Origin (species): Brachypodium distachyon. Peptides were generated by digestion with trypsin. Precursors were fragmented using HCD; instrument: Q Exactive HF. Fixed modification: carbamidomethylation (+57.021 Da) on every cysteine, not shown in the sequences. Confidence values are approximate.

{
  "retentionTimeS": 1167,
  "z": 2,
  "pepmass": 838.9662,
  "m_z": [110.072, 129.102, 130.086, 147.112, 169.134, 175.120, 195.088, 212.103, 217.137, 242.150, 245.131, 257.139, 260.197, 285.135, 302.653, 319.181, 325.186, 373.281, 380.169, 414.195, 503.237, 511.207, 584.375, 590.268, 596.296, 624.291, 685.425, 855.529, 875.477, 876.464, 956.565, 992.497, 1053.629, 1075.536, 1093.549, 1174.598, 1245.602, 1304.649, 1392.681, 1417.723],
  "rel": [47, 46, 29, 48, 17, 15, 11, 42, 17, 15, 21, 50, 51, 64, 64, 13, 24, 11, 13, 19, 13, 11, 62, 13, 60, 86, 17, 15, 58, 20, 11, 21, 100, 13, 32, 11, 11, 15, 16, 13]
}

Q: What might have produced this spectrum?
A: LMGQGHPTGLTPNLLK - confident, 99%

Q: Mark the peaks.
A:
| m/z | ion |
|---|---|
| 147.112 | y1 |
| 260.197 | y2 |
| 373.281 | y3 |
| 584.375 | y5 |
| 685.425 | y6 |
| 855.529 | y8 |
| 1053.629 | y10 |
| 245.131 | b2 |
| 624.291 | b6 |
| 992.497 | b10 |
| 1093.549 | b11 |
| 1304.649 | b13 |
| 1417.723 | b14 |
| 129.102 | y1-H2O |
| 130.086 | y1-NH3 |
| 1075.536 | b11-H2O |
| 217.137 | a2 |
| 596.296 | a6 |
| 195.088 | int. GH |
| 212.103 | int. PN |
| 325.186 | int. PNL |
| 380.169 | int. GQGH |
| 110.072 | H immonium |

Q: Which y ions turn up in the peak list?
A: y1, y2, y3, y5, y6, y8 and y10.

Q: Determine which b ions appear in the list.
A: b2, b6, b10, b11, b13 and b14.

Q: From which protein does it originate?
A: RRM domain-containing protein (LOC100845610, I1I319), residues 34 to 49.

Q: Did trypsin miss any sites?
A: Missed cleavages: none.